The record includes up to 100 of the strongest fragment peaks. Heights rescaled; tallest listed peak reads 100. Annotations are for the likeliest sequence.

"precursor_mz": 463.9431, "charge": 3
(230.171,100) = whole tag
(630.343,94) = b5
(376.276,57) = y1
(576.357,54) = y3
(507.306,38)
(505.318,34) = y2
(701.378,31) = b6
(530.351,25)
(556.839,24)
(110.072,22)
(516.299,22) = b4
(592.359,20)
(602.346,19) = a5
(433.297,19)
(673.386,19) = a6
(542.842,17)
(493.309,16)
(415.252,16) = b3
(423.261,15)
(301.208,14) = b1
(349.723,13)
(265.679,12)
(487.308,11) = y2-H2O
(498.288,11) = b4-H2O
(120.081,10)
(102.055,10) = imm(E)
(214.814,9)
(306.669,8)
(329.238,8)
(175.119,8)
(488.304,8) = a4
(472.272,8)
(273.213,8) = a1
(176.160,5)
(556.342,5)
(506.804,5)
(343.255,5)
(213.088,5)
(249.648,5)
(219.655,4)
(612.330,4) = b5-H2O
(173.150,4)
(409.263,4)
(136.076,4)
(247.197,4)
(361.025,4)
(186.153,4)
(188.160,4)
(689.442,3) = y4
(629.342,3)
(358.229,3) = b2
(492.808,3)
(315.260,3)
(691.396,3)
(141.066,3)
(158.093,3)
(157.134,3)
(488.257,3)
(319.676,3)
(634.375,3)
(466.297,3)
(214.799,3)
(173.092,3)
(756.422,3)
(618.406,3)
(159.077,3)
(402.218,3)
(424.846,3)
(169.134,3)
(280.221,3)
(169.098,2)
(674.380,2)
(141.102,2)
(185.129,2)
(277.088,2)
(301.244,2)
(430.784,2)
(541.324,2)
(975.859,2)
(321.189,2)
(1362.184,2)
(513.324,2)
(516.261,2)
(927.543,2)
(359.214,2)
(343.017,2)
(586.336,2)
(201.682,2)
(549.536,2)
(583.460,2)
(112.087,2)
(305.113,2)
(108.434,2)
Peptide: (+229.16)-AGGTNALAEK(+229.16) [secure, 99%]
Theoretical neutral mass: 1388.8029 Da; Matched intensity: 54%; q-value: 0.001; From protein: Myosin light chain kinase 2, skeletal/cardiac muscle (Mylk2, Q8VCR8); Order not fixed by the main ion series: none

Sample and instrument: Sample source (organism): Mus musculus. Sample conditions: material: skeletal muscle. enzyme=trypsin. Instrument of acquisition: Q Exactive HF.